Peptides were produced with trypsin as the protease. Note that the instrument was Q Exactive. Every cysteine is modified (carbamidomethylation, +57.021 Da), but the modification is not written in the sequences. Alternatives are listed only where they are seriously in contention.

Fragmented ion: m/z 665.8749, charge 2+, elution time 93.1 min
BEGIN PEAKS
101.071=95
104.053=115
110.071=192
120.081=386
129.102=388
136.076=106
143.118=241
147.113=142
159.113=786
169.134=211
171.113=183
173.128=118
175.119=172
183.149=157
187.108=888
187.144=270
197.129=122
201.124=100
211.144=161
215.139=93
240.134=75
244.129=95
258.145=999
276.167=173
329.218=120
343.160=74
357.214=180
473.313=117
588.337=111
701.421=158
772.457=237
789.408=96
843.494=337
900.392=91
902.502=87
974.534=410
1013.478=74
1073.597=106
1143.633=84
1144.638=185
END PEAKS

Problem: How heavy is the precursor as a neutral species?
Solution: Mass (neutral) 1329.735 Da, computed as (m/z − 1.00728) × 2.

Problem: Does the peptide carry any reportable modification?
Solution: No.

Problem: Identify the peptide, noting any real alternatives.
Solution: SVAVMAALDNLVK
Certainty: confident, 99%

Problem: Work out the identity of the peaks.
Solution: 258.145 is b3, 187.108 is b2, 159.113 is a2, 974.534 is y9, 129.102 is y1-H2O, 843.494 is y8, 143.118 is int(VA-CO), 772.457 is y7, 1144.638 is y11, 171.113 is int(VA), 357.214 is b4, 701.421 is y6, 147.113 is y1, 329.218 is a4, 473.313 is y4, 104.053 is imm M, 588.337 is y5, 1073.597 is y10, 240.134 is b3-H2O, 343.160 is int(LDN)

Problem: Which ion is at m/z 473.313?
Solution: m/z 473.313, ion y4, the last 4 residues (NLVK), charge 1+.

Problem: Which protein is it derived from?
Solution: N-acetyl-gamma-glutamyl-phosphate reductase (argC, Q1D259), residues 314 to 326.